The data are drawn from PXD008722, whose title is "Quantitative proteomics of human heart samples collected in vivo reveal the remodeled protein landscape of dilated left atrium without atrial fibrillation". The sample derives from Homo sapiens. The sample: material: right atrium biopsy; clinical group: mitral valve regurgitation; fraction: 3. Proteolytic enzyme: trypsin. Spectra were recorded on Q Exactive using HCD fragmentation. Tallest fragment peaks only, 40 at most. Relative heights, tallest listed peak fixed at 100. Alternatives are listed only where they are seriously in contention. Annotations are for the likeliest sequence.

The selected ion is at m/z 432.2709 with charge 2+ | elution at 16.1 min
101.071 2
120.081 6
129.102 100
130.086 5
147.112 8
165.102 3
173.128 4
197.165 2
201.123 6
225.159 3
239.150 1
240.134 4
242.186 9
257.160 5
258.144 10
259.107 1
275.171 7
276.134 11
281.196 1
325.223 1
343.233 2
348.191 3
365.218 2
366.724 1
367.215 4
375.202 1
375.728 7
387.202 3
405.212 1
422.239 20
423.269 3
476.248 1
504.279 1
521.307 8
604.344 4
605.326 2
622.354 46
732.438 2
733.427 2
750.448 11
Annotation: 147.11 is y1+; 275.17 is y2+; 422.24 is y3+; 521.31 is y4+; 622.35 is y5+; 750.45 is y6+; 375.73 is y6++; 242.19 is b2+; 343.23 is b3+; 129.10 is y1-H2O+; 130.09 is y1-NH3+; 257.16 is y2-H2O+; 258.14 is y2-NH3+; 405.21 is y3-NH3+; 504.28 is y4-NH3+; 604.34 is y5-H2O+; 605.33 is y5-NH3+; 732.44 is y6-H2O+; 733.43 is y6-NH3+; 366.72 is y6-H2O++; 367.22 is y6-NH3++; 225.16 is b2-NH3+; 325.22 is b3-H2O+; 423.27 is p-H2O++; 173.13 is internal-TV-CO; 201.12 is internal-TV; 276.13 is internal-FQ; 348.19 is internal-TVF; 375.20 is internal-VFQ; 476.25 is internal-TVFQ; 101.07 is Q immonium; 120.08 is F immonium
Proposed peptide: LKTVFQK
Assignment confidence: almost certain
Alternative assignments: none
Elemental formula: C41H70N10O10; Monoisotopic mass: 862.5276 Da; Mass error: -0.5 ppm; Intensity explained: 94%; Protein match: Acetyl-CoA acetyltransferase, mitochondrial (ACAT1, P24752); Taxon: Homo sapiens; Neutral mass: 862.527 Da; Order not shown by the fragments: none